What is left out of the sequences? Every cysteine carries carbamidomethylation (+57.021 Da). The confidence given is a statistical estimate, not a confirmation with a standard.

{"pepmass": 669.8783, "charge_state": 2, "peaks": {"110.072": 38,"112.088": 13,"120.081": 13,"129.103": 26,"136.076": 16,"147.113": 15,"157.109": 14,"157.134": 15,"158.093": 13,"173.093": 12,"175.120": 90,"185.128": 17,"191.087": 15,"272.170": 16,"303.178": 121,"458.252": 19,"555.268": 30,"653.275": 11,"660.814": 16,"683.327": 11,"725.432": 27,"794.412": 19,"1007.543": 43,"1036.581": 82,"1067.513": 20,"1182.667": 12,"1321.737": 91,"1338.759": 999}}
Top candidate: REVVVAAPVDAGR (prob. 90%)
Mods: none
Chemical formula: C57H99N19O18
Bonds covered: 3 of 12
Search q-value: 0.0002
Protein match: Gamma-glutamylputrescine oxidoreductase (puuB1, A0ABY3YVJ4)
Residues whose order the peaks leave open: R1-A7, P8-D10, A11-G12
Peak assignments: immonium R-17 112.088; y1-18 157.109; y1-17 158.093; y1 175.120; y3 303.178; b7 725.432; b10 1036.581; prec 1338.759

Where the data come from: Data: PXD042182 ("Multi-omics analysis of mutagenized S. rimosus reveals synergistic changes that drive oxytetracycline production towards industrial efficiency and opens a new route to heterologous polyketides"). Sample: Streptomyces rimosus subsp. rimosus. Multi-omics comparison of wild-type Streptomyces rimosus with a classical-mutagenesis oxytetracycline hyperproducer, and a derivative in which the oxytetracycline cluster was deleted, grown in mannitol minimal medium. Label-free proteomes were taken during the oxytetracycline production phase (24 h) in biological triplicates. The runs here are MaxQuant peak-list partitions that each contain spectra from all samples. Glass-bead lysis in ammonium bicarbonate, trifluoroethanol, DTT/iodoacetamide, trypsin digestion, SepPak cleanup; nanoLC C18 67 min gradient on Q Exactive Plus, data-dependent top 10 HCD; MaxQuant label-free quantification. Peptides were generated by digestion with trypsin. Peaks come from MaxQuant's processed lists, in which most multiply charged fragments are given as 1+.